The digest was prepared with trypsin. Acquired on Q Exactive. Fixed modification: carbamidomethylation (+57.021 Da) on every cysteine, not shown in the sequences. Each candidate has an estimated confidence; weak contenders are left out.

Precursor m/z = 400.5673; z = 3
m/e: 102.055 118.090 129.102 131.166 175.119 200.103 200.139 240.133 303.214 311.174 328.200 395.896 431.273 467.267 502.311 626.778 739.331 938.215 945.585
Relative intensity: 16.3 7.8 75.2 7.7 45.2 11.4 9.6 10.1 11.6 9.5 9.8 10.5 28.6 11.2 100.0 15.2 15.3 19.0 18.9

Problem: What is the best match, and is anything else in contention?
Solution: KAQQELAQKR
Match probability: 99%
Lower-ranked matches: none in contention

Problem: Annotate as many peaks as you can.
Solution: 502.311 y4; 175.119 y1; 431.273 y3; 102.055 imm E; 303.214 y2; 200.103 int. AQ; 328.200 b3; 200.139 b2; 311.174 b3-17

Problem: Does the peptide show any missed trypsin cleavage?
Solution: The missed-cleavage count is 2, with no cut after K1 and K9.

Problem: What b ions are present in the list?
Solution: b2 and b3.

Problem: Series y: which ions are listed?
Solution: y1, y2, y3 and y4.

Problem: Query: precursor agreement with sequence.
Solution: The error is +1.5 ppm relative to the theoretical m/z of 400.5667.